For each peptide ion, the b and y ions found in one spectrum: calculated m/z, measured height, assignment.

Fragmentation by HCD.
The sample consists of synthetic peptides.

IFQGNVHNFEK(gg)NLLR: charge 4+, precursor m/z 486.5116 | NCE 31
175.119   26% (y1)
261.160   24% (b2)
288.203   37% (y2)
379.238   4% (y5^2)
401.287   26% (y3)
515.330   48% (y4)
517.293   4% (y7^2)
518.943   7% (y12^3)
610.652   5% (y14^3)
642.844   29% (y9^2)
692.378   9% (y10^2)
749.400   25% (y11^2)
757.468   21% (y5)
777.910   100% (y12^2)
841.940   8% (y13^2)
886.510   12% (y6)
1033.579   12% (y7)
1147.622   16% (y8)

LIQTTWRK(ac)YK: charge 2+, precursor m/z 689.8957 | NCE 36
147.113   18% (y1)
227.175   22% (b2)
310.176   11% (y2)
355.234   11% (b3)
480.282   12% (y3)
512.782   11% (y7^2)
576.812   23% (y8^2)
633.354   21% (y9^2)
636.383   14% (y4)
822.462   28% (y5)
899.510   4% (b7)
923.510   43% (y6)
1024.557   100% (y7)
1069.615   7% (b8)
1152.616   93% (y8)
1265.700   4% (y9)

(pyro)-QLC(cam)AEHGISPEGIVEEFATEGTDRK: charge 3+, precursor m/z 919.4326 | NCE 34
147.113   16% (y1)
225.123   4% (b2)
303.214   36% (y2)
353.180   4% (y6^2)
385.154   27% (b3)
403.704   7% (y7^2)
418.241   7% (y3)
439.222   7% (y8^2)
456.191   7% (b4)
512.757   8% (y9^2)
519.289   6% (y4)
576.310   53% (y5)
577.278   11% (y10^2)
631.777   8% (b12^2)
641.799   6% (y11^2)
688.319   10% (b13^2)
691.333   9% (y12^2)
705.353   34% (y6)
722.293   28% (b6)
779.314   36% (b7)
806.400   69% (y7)
877.437   63% (y8)
889.434   7% (y16^2)
892.398   66% (b8)
979.430   77% (b9)
1024.506   55% (y9)
1153.548   44% (y10)
1205.526   17% (b11)
1262.547   100% (b12)
1266.587   6% (y23^2)
1282.591   59% (y11)
1375.631   43% (b13)
1381.659   33% (y12)
1474.699   12% (b14)
1603.742   6% (b15)
1732.785   5% (b16)

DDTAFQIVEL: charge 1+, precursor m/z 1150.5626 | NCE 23
403.146   7% (b4)
550.214   15% (b5)
601.356   14% (y5)
678.273   43% (b6)
748.424   7% (y6)
791.357   100% (b7)
890.425   70% (b8)
1019.468   42% (b9)

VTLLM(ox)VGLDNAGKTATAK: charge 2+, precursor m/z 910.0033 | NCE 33
147.113   10% (y1)
201.123   16% (b2)
218.150   8% (y2)
314.207   16% (b3)
319.198   10% (y3)
427.292   17% (b4)
491.282   17% (y5)
574.327   23% (b5)
664.866   6% (b13^2)
676.399   7% (y7)
696.861   16% (y14^2)
753.403   20% (y15^2)
809.945   9% (y16^2)
861.479   25% (y9)
976.506   34% (y10)
1089.590   9% (y11)
1146.611   100% (y12)
1245.680   47% (y13)
1328.724   22% (b13)
1392.715   17% (y14)

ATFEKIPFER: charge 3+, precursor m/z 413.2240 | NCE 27
173.092   22% (b2)
175.119   8% (y1)
274.645   33% (y4^2)
304.162   6% (y2)
331.187   1% (y5^2)
395.235   13% (y6^2)
449.203   4% (b4)
451.230   16% (y3)
459.756   11% (y7^2)
533.290   35% (y8^2)
548.283   100% (y4)
577.298   1% (b5)
583.814   10% (y9^2)
661.367   17% (y5)
690.382   2% (b6)
789.462   12% (y6)
918.504   4% (y7)

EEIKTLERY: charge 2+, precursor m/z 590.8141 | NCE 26
182.081   20% (y1)
259.092   54% (b2)
338.182   14% (y2)
372.177   12% (b3)
405.229   23% (y6^2)
461.771   72% (y7^2)
467.225   11% (y3)
500.271   31% (b4)
526.293   18% (y8^2)
580.309   29% (y4)
681.357   100% (y5)
809.452   83% (y6)
922.536   33% (y7)

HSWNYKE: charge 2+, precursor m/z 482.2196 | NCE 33
148.060   29% (y1)
225.098   100% (b2)
276.155   56% (y2)
408.693   12% (b6^2)
411.178   29% (b3)
439.219   17% (y3)
525.220   99% (b4)
553.262   11% (y4)
688.284   82% (b5)
739.341   15% (y5)
816.379   5% (b6)
826.373   32% (y6)

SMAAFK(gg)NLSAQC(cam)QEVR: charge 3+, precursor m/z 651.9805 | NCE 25
175.119   8% (y1)
219.080   42% (b2)
274.187   8% (y2)
290.117   30% (b3)
346.163   4% (y5^2)
361.154   12% (b4)
403.230   7% (y3)
410.193   4% (y6^2)
445.711   4% (y7^2)
489.227   4% (y8^2)
508.222   3% (b5)
531.289   12% (y4)
545.769   3% (y9^2)
691.319   35% (y5)
723.860   33% (y11^2)
750.360   5% (b6)
797.394   47% (y12^2)
819.378   29% (y6)
832.912   34% (y13^2)
864.403   4% (b7)
868.431   100% (y14^2)
890.415   31% (y7)
977.447   44% (y8)
1064.519   3% (b9)
1090.531   10% (y9)
1135.556   2% (b10)
1204.574   16% (y10)
1263.615   1% (b11)

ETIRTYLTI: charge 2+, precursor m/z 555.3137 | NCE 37
132.102   93% (y1)
231.098   4% (b2)
233.150   97% (y2)
500.283   22% (b4)
601.330   28% (b5)
764.394   100% (b6)
766.446   13% (y6)
877.478   90% (b7)
879.530   12% (y7)
978.525   23% (b8)
980.578   3% (y8)

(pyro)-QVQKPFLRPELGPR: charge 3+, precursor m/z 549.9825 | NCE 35
175.119   1% (y1)
211.108   3% (b2)
339.166   3% (b3)
412.737   1% (b7^2)
442.277   4% (y4)
469.283   2% (y8^2)
542.817   5% (y9^2)
591.343   100% (y10^2)
655.391   14% (y11^2)
668.373   6% (y6)
719.420   3% (y12^2)

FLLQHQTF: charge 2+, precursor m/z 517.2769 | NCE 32
166.086   46% (y1)
261.160   100% (b2)
267.134   20% (y2)
374.244   6% (b3)
384.214   4% (b6^2)
387.201   5% (y6^2)
395.193   9% (y3)
532.251   87% (y4)
639.361   10% (b5)
660.310   14% (y5)
767.420   13% (b6)
773.394   91% (y6)
868.468   17% (b7)
886.478   27% (y7)

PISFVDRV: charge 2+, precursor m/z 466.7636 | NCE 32
118.086   3% (y1)
211.144   12% (b2)
274.187   12% (y2)
298.176   4% (b3)
389.214   3% (y3)
408.224   1% (b7^2)
488.283   6% (y4)
635.351   11% (y5)
722.383   100% (y6)
835.467   25% (y7)

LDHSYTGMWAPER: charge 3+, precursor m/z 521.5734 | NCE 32
175.119   19% (y1)
201.111   19% (y3^2)
236.629   4% (y4^2)
304.162   6% (y2)
329.669   5% (y5^2)
366.177   7% (b3)
387.674   1% (b7^2)
401.214   100% (y3)
453.209   6% (b4)
472.251   76% (y4)
546.234   5% (b9^2)
581.753   2% (b10^2)
616.273   4% (b5)
658.331   72% (y5)
717.320   4% (b6)
774.342   31% (b7)
789.371   3% (y6)
846.393   5% (y7)
905.382   34% (b8)
1091.462   3% (b9)
1162.499   1% (b10)